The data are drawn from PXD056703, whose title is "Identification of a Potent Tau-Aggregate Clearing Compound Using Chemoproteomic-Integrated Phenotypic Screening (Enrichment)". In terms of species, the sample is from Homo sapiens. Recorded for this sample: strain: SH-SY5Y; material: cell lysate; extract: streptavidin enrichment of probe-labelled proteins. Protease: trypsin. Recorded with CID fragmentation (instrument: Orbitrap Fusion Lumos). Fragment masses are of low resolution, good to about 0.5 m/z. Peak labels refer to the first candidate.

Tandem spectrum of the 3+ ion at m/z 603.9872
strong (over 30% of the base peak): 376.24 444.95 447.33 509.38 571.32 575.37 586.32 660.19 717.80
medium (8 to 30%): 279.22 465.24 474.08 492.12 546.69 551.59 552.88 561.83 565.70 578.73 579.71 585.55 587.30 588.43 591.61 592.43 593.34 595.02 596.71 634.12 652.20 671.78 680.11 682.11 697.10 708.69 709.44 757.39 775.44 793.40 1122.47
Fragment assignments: 376.24: y1, 447.33: y2, 575.37: y3, 444.95: y6^2, 509.38: y7^2, 565.70: y8^2, 660.19: y10^2, 709.44: y11^2, 492.12: b5, 593.34: b6, 793.40: b8, 1122.47: b11, 561.83: b11^2, 717.80: b14^2, 552.88: b11-18^2
Shortlist:
- SSMSVTSLEAELQAK(+229.16): near certain
Chemical formula: C73[13C]4H133N18[15N]O28S | Error: +0.3 ppm | Intensity explained: 51% | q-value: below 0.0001 | Source protein: Sideroflexin-1 (SFXN1, Q9H9B4) | Observed mass: 1808.940 Da